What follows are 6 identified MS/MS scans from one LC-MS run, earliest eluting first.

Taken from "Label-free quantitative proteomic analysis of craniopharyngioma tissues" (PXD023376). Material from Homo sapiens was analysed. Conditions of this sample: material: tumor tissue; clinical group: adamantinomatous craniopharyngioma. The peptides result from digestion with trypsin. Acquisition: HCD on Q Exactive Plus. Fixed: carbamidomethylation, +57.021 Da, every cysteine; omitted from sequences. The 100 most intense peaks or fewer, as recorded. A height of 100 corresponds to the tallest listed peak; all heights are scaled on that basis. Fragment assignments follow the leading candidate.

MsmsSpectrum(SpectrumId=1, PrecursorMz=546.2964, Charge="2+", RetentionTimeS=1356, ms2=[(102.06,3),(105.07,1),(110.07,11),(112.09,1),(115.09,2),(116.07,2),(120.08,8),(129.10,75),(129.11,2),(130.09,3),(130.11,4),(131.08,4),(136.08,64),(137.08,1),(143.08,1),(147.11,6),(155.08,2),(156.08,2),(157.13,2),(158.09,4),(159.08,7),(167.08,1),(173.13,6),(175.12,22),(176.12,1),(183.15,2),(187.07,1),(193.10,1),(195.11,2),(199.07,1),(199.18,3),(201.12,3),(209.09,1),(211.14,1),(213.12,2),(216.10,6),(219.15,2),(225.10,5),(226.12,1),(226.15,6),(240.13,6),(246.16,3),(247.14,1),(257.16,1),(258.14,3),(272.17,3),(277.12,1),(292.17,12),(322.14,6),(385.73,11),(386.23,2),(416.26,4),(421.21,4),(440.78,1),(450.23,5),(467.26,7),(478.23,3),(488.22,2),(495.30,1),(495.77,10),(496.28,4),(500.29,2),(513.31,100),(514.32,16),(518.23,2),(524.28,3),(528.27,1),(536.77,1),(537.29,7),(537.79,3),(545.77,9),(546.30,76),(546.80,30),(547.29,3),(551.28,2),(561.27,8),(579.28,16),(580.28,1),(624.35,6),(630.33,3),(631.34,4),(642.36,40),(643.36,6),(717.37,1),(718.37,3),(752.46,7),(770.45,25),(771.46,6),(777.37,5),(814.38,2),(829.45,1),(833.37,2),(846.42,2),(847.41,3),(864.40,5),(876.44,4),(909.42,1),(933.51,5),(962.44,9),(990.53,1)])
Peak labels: 175.12 [y1]; 246.16 [y2]; 416.26 [y4]; 513.31 [y5]; 257.16 [y5 2+]; 642.36 [y6]; 770.45 [y7]; 385.73 [y7 2+]; 933.51 [y8]; 467.26 [y8 2+]; 990.53 [y9]; 495.77 [y9 2+]; 159.08 [b2]; 322.14 [b3]; 450.23 [b4]; 579.28 [b5]; 158.09 [y1-NH3]; 624.35 [y6-H2O]; 561.27 [b5-H2O]; 131.08 [a2]; 551.28 [a5]; 537.29 [p-H2O 2+]; 546.30 [p 2+]; 155.08 [int. PG]; 240.13 [int. KE-H2O]; 258.14 [int. KE]; 292.17 [int. YK]; 421.21 [int. YKE]; 478.23 [int. GYKE]; 102.06 [imm(E)]; 112.09 [imm(R-NH3)]; 129.11 [imm(R)]; 136.08 [imm(Y)]; 137.08 [imm(Y) iso1]; 176.12 [y1 iso1]; 386.23 [y7 2+ iso1]; 496.28 [y9 2+ iso1]; 514.32 [y5 iso1]; 537.79 [p-H2O 2+ iso1]; 546.80 [p 2+ iso1]; 580.28 [b5 iso1]; 643.36 [y6 iso1]; 771.46 [y7 iso1]
Peptide: TGYKEPGIAR, 99%
Molecular formula: C48H78N14O15 | Monoisotopic mass: 1090.5771 Da | Mass error: +1.0 ppm | Bonds covered: 8 of 9 | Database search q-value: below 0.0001 | From protein: Slit homolog 1 protein (SLIT1, O75093)

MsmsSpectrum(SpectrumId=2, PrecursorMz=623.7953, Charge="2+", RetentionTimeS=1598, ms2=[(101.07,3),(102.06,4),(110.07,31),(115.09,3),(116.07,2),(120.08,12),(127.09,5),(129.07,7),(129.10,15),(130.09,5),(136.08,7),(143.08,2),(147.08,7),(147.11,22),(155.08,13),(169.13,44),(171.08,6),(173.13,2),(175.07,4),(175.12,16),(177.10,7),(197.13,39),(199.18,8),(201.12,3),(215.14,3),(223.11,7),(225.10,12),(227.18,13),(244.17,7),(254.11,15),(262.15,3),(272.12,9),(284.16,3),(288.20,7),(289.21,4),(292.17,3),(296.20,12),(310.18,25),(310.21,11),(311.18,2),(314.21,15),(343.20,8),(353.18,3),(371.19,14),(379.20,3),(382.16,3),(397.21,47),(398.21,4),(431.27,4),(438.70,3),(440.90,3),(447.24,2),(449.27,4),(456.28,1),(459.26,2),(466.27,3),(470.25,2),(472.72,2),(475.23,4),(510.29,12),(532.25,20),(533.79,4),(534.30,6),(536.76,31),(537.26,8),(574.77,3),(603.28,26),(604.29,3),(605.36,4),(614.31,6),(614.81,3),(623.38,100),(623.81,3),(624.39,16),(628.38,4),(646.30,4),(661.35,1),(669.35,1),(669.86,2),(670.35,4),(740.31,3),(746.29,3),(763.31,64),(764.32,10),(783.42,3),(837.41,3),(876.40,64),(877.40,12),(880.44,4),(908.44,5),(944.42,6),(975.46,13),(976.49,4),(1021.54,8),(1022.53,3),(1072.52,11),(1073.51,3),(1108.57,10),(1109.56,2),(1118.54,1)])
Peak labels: 175.12 [y1]; 262.15 [y2]; 876.40 [y8]; 438.70 [y8 2+]; 975.46 [y9]; 1072.52 [y10]; 536.76 [y10 2+]; 175.07 [b2]; 272.12 [b3]; 371.19 [b4]; 254.11 [b3-H2O]; 353.18 [b4-H2O]; 147.08 [a2]; 343.20 [a4]; 284.16 [int. SPV]; 101.07 [imm(Q)]; 537.26 [y10 2+ iso1]; 877.40 [y8 iso1]
Peptide: SSPVQQGPGM[Oxidation]SR, 90%
Molecular formula: C49H83N17O19S | Monoisotopic mass: 1245.5772 Da | Mass error: -0.9 ppm | Bonds covered: 5 of 11 | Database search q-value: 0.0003 | From protein: FERM and PDZ domain-containing protein 3 (FRMPD3, Q5JV73)

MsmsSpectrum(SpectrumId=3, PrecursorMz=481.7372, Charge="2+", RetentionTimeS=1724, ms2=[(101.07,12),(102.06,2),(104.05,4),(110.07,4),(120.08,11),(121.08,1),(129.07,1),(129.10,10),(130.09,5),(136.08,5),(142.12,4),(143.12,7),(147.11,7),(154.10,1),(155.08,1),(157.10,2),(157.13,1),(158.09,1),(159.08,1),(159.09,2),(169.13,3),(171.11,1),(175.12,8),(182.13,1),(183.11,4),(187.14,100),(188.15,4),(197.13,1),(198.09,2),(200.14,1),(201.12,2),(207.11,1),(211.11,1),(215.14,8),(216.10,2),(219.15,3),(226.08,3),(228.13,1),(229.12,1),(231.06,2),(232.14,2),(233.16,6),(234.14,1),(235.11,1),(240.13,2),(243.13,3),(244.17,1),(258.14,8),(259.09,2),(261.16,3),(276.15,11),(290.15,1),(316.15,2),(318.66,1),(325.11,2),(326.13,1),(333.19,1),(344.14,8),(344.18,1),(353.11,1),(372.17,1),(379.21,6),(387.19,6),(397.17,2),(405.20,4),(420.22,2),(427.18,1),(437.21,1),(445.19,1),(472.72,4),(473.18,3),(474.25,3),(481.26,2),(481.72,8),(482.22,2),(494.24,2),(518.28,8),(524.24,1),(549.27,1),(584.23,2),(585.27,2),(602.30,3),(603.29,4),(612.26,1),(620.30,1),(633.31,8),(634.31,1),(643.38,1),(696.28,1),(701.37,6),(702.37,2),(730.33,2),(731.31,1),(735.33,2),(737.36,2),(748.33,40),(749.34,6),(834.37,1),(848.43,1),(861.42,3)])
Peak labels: 147.11 [y1]; 276.15 [y2]; 405.20 [y3]; 518.28 [y4]; 633.31 [y5]; 748.33 [y6]; 861.42 [y7]; 215.14 [b2]; 445.19 [b4]; 129.10 [y1-H2O]; 130.09 [y1-NH3]; 258.14 [y2-H2O]; 387.19 [y3-H2O]; 730.33 [y6-H2O]; 731.31 [y6-NH3]; 197.13 [b2-H2O]; 427.18 [b4-H2O]; 187.14 [a2]; 201.12 [int. ID-CO]; 229.12 [int. ID]; 231.06 [int. DD]; 243.13 [int. LE]; 259.09 [int. EE]; 344.14 [int. IDD]; 372.17 [int. LEE]; 102.06 [imm(E)]; 188.15 [a2 iso1]; 634.31 [y5 iso1]; 749.34 [y6 iso1]
Peptide: TIDDLEEK, 99%
Molecular formula: C40H67N9O18 | Monoisotopic mass: 961.4604 Da | Mass error: -0.6 ppm | Bonds covered: 7 of 7 | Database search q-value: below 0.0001 | From protein: Tropomyosin alpha-4 chain (TPM4, P67936)

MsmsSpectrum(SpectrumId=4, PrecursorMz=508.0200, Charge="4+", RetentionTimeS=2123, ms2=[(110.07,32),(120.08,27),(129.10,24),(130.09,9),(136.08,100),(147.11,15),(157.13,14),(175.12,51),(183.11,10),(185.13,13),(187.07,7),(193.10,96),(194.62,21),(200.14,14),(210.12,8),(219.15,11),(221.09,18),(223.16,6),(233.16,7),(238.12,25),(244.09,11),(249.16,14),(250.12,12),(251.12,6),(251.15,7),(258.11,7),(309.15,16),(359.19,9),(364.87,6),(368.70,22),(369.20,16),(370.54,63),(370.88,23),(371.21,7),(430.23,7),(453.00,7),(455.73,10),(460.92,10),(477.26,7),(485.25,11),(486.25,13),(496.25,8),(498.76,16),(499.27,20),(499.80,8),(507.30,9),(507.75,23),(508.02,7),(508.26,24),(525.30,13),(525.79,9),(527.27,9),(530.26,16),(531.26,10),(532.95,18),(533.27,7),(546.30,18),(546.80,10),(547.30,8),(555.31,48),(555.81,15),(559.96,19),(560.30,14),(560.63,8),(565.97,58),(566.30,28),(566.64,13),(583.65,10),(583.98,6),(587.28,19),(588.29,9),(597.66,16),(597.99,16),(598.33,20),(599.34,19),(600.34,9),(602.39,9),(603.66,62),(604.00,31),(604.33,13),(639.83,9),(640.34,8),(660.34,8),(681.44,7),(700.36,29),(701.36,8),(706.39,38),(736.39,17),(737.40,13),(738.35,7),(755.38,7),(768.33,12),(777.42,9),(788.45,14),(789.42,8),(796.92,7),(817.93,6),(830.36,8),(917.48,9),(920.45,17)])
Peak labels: 175.12 [y1]; 194.62 [y3 2+]; 130.09 [y3 3+]; 555.31 [y9 2+]; 370.54 [y9 3+]; 460.92 [y11 3+]; 532.95 [y13 3+]; 565.97 [y14 3+]; 603.66 [y15 3+]; 453.00 [y15 4+]; 221.09 [b2]; 920.45 [b8]; 499.27 [y4-H2O]; 193.10 [a2]; 508.02 [p 4+]; 187.07 [int. EG]; 136.08 [imm(Y)]; 370.88 [y9 3+ iso1]; 371.21 [y9 3+ iso2]; 533.27 [y13 3+ iso1]; 555.81 [y9 2+ iso1]; 566.30 [y14 3+ iso1]; 566.64 [y14 3+ iso2]; 604.00 [y15 3+ iso1]; 604.33 [y15 3+ iso2]
Peptide: GYIVTDRDPLRPEEGRR, 99%
Molecular formula: C86H141N29O28 | Monoisotopic mass: 2028.0501 Da | Mass error: +0.4 ppm | Bonds covered: 7 of 16 | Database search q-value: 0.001 | From protein: Receptor-type tyrosine-protein phosphatase N2 (PTPRN2, Q92932)

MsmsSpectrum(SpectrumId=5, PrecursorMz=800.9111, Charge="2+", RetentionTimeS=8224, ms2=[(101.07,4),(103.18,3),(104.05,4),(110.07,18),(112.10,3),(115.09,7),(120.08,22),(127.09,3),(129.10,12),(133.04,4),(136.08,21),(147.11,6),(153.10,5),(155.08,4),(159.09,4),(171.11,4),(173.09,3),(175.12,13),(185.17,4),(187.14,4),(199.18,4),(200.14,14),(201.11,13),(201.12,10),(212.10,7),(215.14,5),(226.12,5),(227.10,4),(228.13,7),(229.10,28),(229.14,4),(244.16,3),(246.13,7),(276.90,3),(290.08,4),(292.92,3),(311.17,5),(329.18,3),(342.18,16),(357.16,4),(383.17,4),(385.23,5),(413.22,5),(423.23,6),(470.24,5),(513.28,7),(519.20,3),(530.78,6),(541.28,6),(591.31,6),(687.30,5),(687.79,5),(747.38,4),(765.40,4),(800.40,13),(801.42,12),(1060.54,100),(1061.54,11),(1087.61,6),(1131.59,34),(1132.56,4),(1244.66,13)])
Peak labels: 175.12 [y1]; 1060.54 [y9]; 530.78 [y9 2+]; 1131.59 [y10]; 1244.66 [y11]; 226.12 [b3]; 357.16 [b4]; 470.24 [b5]; 541.28 [b6]; 101.07 [a2]; 513.28 [a6]; 311.17 [int. NTL-H2O]; 329.18 [int. NTL]; 342.18 [int. PML]; 413.22 [int. APML]; 104.05 [imm(M)]; 1061.54 [y9 iso1]
Peptide: GAPMLAPENTLMSLR, 90%
Molecular formula: C68H117N19O21S2 | Monoisotopic mass: 1599.8113 Da | Mass error: -2.3 ppm | Bonds covered: 5 of 14 | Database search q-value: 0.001 | From protein: Glycerophosphoinositol inositolphosphodiesterase GDPD2 (GDPD2, Q9HCC8)

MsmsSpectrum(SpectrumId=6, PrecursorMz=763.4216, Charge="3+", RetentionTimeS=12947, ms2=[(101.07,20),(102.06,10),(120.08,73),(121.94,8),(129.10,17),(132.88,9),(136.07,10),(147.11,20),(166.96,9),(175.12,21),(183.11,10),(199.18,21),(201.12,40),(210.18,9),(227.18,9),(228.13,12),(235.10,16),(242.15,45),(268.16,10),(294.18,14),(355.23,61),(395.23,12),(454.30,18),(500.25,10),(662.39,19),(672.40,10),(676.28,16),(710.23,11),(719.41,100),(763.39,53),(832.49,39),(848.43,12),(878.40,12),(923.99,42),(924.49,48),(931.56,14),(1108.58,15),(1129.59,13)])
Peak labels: 147.11 [y1]; 294.18 [y2]; 395.23 [y3]; 662.39 [y6]; 719.41 [y7]; 832.49 [y8]; 931.56 [y9]; 227.18 [b2]; 355.23 [b3]; 454.30 [b4]; 1129.59 [b11]; 129.10 [y1-H2O]; 199.18 [a2]; 183.11 [int. VT-H2O]; 201.12 [int. VT]; 228.13 [int. QV]; 242.15 [int. LQ]; 101.07 [imm(Q)]; 102.06 [imm(E)]; 120.08 [imm(F)]
Peptide: LLQVPSSAFADVEVLGPAVTFK, 99%
Molecular formula: C107H170N24O31 | Monoisotopic mass: 2287.2464 Da | Mass error: -1.5 ppm | Bonds covered: 11 of 21 | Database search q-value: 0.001 | From protein: Receptor-type tyrosine-protein phosphatase N2 (PTPRN2, Q92932)